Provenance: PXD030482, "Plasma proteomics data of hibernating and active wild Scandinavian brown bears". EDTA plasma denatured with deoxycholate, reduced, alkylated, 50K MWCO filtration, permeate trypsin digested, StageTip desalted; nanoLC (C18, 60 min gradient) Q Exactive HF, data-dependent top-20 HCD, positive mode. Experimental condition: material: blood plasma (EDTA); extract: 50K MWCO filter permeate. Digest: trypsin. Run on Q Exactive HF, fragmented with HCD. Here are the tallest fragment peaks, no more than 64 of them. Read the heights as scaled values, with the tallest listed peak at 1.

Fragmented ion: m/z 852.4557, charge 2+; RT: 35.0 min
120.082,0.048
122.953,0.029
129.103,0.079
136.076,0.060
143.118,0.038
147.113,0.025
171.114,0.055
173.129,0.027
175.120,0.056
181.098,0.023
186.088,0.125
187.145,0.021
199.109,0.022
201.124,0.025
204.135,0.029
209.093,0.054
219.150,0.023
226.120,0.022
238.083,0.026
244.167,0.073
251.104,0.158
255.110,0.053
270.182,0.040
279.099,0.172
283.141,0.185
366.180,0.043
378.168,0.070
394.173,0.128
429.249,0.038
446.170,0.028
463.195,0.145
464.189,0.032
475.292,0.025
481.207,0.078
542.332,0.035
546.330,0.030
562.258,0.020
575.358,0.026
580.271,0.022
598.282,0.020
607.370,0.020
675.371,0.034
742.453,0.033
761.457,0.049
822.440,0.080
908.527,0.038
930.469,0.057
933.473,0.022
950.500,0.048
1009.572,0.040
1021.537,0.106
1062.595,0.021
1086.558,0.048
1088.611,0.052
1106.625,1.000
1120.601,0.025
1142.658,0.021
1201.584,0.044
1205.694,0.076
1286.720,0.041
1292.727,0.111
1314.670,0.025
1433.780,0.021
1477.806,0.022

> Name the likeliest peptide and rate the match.
EPGQSVPTFSVTSVLR
Conf.: near certain
Competing matches: none found

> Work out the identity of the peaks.
imm. F = 120.082; int(VT-CO) = 173.129; y1 = 175.120; int(GQ) = 186.088; a2 = 199.109; int(VT) = 201.124; b2-H2O = 209.093; int(PGQ) = 283.141; b4-H2O = 394.173; b5-H2O = 481.207; y5 = 575.358; b6-H2O = 580.271; b6 = 598.282; y7 = 761.457; y8 = 908.527; y9 = 1009.572; y10-H2O = 1088.611; y10 = 1106.625; y11 = 1205.694; y12 = 1292.727; y14 = 1477.806